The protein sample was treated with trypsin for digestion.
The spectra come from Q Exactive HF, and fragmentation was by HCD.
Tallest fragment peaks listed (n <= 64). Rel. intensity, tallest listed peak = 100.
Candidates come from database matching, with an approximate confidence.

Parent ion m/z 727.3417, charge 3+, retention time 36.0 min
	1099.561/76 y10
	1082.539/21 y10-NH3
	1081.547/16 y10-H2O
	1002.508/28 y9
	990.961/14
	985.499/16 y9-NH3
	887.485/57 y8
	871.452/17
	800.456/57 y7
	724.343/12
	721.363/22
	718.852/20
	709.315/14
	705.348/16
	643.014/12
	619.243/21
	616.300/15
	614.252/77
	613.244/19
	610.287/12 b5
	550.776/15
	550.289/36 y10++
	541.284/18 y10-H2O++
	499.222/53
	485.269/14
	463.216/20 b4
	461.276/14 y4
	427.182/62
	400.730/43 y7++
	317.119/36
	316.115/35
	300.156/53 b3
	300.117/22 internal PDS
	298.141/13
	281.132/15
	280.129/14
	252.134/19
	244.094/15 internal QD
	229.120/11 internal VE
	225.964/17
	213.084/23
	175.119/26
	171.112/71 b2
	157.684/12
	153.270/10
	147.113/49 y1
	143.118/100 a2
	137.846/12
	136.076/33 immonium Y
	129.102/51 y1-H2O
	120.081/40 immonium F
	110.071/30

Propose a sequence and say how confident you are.
AVEYFQDNNPDSPELNTVK
Confidence: high

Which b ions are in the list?
b2, b3, b4 and b5.

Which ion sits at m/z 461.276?
At m/z 461.276 the ion is y4, which denotes the last 4 residues (NTVK), charge 1+.

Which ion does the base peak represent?
For m/z 143.118, the assignment is a2: the first 2 residues (AV), charge 1+, minus CO.